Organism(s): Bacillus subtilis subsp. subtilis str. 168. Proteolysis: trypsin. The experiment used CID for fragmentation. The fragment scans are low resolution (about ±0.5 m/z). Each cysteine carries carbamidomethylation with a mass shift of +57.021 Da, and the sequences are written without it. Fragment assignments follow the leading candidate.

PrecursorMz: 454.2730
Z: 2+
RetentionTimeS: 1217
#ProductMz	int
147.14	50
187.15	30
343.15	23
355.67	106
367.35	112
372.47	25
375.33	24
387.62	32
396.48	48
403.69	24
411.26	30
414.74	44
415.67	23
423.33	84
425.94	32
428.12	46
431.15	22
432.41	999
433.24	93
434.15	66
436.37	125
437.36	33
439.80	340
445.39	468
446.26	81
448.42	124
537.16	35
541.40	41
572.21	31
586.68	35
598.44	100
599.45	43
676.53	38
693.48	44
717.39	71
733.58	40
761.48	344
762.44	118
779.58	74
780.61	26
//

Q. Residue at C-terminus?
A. That is lysine (K).

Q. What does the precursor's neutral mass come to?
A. 906.531 Da, found by subtracting 1.00728 from the m/z and multiplying the difference by 2.

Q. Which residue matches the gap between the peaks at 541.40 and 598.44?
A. A residue mass of 57.02, that of glycine (G), matches the observed gap of 57.04.

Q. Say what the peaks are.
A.
- y1, 147.14
- y3, 367.35
- y6, 693.48
- b5, 541.40
- b6, 598.44
- b7, 761.48
- b4-NH3, 411.26
- a2, 187.15
- prec-H2O 2+, 445.39
- b6 isotope, 599.45
- b7 isotope, 762.44

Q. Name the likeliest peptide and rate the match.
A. TIRGLGYK
Reliability: 99%

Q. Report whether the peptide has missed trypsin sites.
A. 1 altogether: after R3.

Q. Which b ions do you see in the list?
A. b5, b6 and b7.